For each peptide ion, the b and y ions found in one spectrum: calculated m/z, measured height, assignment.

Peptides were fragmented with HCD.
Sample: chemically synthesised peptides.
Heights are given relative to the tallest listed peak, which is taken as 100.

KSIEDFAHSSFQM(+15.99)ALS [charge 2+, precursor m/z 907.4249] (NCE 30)
> 110.071:15% H immonium
> 216.134:7% b2
> 219.134:5% y2
> 329.218:6% b3
> 437.206:7% y4
> 458.261:7% b4
> 508.246:4% b9 2+
> 551.762:6% b10 2+
> 565.265:3% y5
> 573.288:13% b5
> 625.296:11% b11 2+
> 689.325:57% b12 2+
> 720.356:7% b6
> 762.843:76% b13 2+
> 791.393:16% b7
> 798.362:100% b14 2+
> 854.904:32% b15 2+
> 928.452:24% b8
> 1015.484:11% b9
> 1023.456:10% y9
> 1094.494:4% y10
> 1102.516:6% b10
> 1241.562:4% y11
> 1377.643:9% b12

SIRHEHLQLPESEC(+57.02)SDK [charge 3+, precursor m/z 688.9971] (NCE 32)
> 147.113:6% y1
> 262.140:3% y2
> 349.172:4% y3
> 357.224:4% b3
> 380.696:38% b6 2+
> 437.238:30% b7 2+
> 476.190:19% y8 2+
> 494.283:4% b4
> 501.267:100% b8 2+
> 509.202:8% y4
> 532.732:3% y9 2+
> 557.809:37% b9 2+
> 623.326:11% b5
> 638.245:2% y5
> 653.303:3% y11 2+
> 670.857:4% b11 2+
> 725.277:10% y6
> 760.385:19% b6
> 778.894:1% b13 2+
> 854.320:6% y7
> 873.469:11% b7
> 951.372:88% y8
> 959.939:4% b16 2+
> 1001.528:8% b8
> 1064.456:17% y9
> 1114.612:9% b9
> 1192.515:6% y10

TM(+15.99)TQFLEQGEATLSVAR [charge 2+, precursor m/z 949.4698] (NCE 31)
> 175.119:19% y1
> 246.156:19% y2
> 249.090:64% b2
> 345.224:11% y3
> 350.138:20% b3
> 432.257:29% y4
> 478.197:14% b4
> 545.341:17% y5
> 625.265:17% b5
> 646.388:20% y6
> 717.425:31% y7
> 738.349:9% b6
> 846.468:14% y8
> 867.392:4% b7
> 903.489:79% y9
> 1031.548:79% y10
> 1160.591:100% y11
> 1273.675:80% y12
> 1420.743:65% y13
> 1548.802:13% y14
> 1649.849:23% y15

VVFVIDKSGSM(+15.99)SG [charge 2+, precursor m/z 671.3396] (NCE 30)
> 163.071:11% y2
> 199.144:95% b2
> 310.107:5% y3
> 346.213:77% b3
> 445.281:20% b4
> 449.203:3% y9 2+
> 498.737:3% y10 2+
> 541.192:6% y6
> 558.365:3% b5
> 572.271:3% y11 2+
> 669.287:14% y7
> 784.314:54% y8
> 897.398:100% y9
> 996.467:33% y10
> 1143.535:51% y11
> 1242.604:3% y12

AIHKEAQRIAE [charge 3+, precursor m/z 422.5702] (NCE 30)
> 148.060:25% y1
> 185.128:5% b2
> 219.098:5% y2
> 322.187:6% b3
> 467.764:23% b8 2+
> 472.762:20% y8 2+
> 488.283:4% y4
> 524.307:8% b9 2+
> 541.291:100% y9 2+
> 559.825:8% b10 2+
> 597.833:5% y10 2+
> 616.341:8% y5
> 687.378:11% y6
> 816.421:26% y7
> 944.516:16% y8

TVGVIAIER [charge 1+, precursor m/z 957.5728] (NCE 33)
> 175.119:100% y1
> 201.123:11% b2
> 258.145:28% b3
> 304.162:10% y2
> 357.213:49% b4
> 470.297:13% b5
> 488.283:18% y4
> 541.334:42% b6
> 601.367:7% y5
> 654.419:10% b7

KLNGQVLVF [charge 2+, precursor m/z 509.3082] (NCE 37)
> 166.086:89% y1
> 242.186:4% b2
> 265.155:19% y2
> 271.158:5% b5 2+
> 320.692:2% b6 2+
> 356.229:4% b3
> 541.309:47% b5
> 640.378:100% b6
> 753.462:46% b7
> 852.530:6% b8

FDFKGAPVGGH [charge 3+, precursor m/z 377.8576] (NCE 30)
> 156.077:99% y1
> 213.098:31% y2
> 233.624:48% y5 2+
> 263.103:21% b2
> 270.120:100% y3
> 333.666:2% b6 2+
> 361.701:22% y8 2+
> 369.188:54% y4
> 410.171:3% b3
> 435.235:7% y9 2+
> 466.241:77% y5
> 492.749:7% y10 2+
> 537.278:7% y6
> 538.266:2% b4
> 594.299:43% y7
> 595.287:15% b5
> 666.325:24% b6
> 722.394:9% y8

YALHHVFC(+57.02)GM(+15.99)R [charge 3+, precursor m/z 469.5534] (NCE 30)
> 175.119:7% y1
> 235.108:28% b2
> 270.107:1% y4 2+
> 311.658:7% b5 2+
> 343.641:5% y5 2+
> 361.193:5% b6 2+
> 379.176:12% y3
> 434.727:1% b7 2+
> 461.705:38% y7 2+
> 485.251:5% b4
> 530.234:50% y8 2+
> 539.206:27% y4
> 586.776:28% y9 2+
> 622.295:100% y10 2+
> 686.275:40% y5
> 785.343:28% y6
> 922.402:33% y7

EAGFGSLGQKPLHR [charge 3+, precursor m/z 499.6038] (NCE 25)
> 175.119:2% y1
> 201.087:3% b2
> 418.248:8% y7 2+
> 474.791:8% y8 2+
> 518.307:13% y9 2+
> 522.315:8% y4
> 546.817:100% y10 2+
> 620.352:7% y11 2+
> 648.862:31% y12 2+
> 650.410:1% y5
> 684.381:4% y13 2+

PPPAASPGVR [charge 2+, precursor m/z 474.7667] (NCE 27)
> 175.119:1% y1
> 195.113:8% b2
> 377.714:27% y8 2+
> 426.240:100% y9 2+
> 428.262:2% y4
> 515.294:2% y5
> 586.331:5% y6
> 657.368:5% y7
> 754.421:36% y8
> 851.473:6% y9

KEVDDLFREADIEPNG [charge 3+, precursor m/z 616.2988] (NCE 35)
> 190.082:24% y2
> 258.145:7% b2
> 287.135:100% y3
> 357.213:8% b3
> 472.240:8% b4
> 566.785:3% b9 2+
> 587.267:7% b5
> 602.304:5% b10 2+
> 659.817:95% b11 2+
> 700.351:2% b6
> 715.326:2% y7
> 716.359:19% b12 2+
> 780.881:24% b13 2+
> 847.420:7% b7

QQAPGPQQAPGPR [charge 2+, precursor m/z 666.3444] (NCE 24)
> 257.124:13% b2
> 328.162:22% b3
> 425.730:4% y8 2+
> 426.246:13% y4
> 497.283:6% y5
> 502.767:100% y10 2+
> 538.286:23% y11 2+
> 579.289:3% b6
> 625.342:3% y6
> 850.453:6% y8
> 906.443:2% b9
> 907.474:5% y9
> 1004.527:48% y10
> 1075.564:12% y11